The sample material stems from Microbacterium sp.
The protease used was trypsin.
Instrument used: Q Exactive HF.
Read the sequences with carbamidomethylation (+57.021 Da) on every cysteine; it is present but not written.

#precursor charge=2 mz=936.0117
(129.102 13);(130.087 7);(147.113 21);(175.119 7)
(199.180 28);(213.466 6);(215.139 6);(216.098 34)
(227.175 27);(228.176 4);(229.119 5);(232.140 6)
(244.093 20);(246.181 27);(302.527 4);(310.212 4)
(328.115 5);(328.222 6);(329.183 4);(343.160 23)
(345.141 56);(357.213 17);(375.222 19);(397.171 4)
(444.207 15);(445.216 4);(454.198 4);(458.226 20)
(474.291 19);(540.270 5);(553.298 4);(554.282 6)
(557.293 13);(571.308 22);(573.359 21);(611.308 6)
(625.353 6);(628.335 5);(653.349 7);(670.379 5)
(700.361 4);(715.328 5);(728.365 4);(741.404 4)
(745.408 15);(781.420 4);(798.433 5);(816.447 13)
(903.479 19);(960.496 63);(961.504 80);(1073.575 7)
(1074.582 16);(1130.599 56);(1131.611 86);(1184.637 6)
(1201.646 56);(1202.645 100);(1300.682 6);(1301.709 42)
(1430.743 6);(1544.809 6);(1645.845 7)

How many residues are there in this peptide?
It has 19 residues.

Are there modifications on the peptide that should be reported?
No, none.

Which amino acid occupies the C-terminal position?
That is lysine (K).

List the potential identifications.
1) ILTNEVAGLGSAGDVVEVK [0.99]

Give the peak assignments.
[(129.102, "y1-H2O"), (130.087, "y1-NH3"), (147.113, "y1"), (199.180, "a2"), (215.139, "internal LT"), (216.098, "internal TN"), (227.175, "b2"), (228.176, "b2 iso1"), (229.119, "internal EV"), (244.093, "internal NE"), (246.181, "y2"), (310.212, "b3-H2O"), (328.222, "b3"), (329.183, "internal LTN"), (343.160, "internal NEV"), (345.141, "internal TNE"), (357.213, "y3-H2O"), (375.222, "y3"), (444.207, "internal TNEV"), (458.226, "internal LTNE"), (474.291, "y4"), (553.298, "b5-H2O"), (554.282, "b5-NH3"), (557.293, "y12-NH3++"), (571.308, "b5"), (573.359, "y5"), (653.349, "b6-NH3"), (670.379, "b6"), (745.408, "y7"), (798.433, "b8"), (816.447, "y8"), (903.479, "y9"), (960.496, "y10"), (1073.575, "y11"), (1130.599, "y12"), (1201.646, "y13")]

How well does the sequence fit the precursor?
Computed m/z 936.0097, giving +2.2 ppm error.

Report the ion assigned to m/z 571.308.
Ion: b5. m/z: 571.308. Corresponds to the first 5 residues (ILTNE), charge 1+.

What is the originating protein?
50S ribosomal protein L9 (rplI, A0ACD4B6M7, Microbacterium maritypicum), residues 5 to 23.

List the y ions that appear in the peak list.
y1, y2, y3, y4, y5, y7, y8, y9, y10, y11, y12 and y13.